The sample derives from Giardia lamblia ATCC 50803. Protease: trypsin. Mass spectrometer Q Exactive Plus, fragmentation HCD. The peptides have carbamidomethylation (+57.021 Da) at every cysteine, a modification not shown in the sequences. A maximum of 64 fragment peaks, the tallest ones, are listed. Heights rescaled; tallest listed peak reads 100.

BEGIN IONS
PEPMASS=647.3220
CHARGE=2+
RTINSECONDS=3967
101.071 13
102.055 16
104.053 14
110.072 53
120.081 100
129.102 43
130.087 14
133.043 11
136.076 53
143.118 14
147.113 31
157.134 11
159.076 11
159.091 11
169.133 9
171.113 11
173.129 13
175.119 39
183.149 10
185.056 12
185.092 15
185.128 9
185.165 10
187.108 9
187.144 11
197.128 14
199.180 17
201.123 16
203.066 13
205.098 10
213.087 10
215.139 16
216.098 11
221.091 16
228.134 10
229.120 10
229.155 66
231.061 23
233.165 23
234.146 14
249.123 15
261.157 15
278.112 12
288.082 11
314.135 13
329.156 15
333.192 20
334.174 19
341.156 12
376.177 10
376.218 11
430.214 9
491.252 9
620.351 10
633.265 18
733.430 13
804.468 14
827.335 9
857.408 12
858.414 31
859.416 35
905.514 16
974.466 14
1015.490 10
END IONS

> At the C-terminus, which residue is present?
That is lysine (K).

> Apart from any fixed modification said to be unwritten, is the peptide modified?
Nope.

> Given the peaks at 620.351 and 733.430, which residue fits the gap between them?
Gap of 113.079 observed, consistent with residue mass 113.084 for leucine or isoleucine (L/I).

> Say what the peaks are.
- imm M, 104.053
- y1-H2O, 129.102
- y1-NH3, 130.087
- y1, 147.113
- a2, 203.066
- b2, 231.061
- y2, 234.146
- b3, 288.082
- y4, 376.218
- y6, 620.351
- y7, 733.430
- y8, 804.468
- y9, 905.514

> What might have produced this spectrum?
{"DDGTTALMIAASK": "99%"}

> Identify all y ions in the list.
y1, y2, y4, y6, y7, y8 and y9.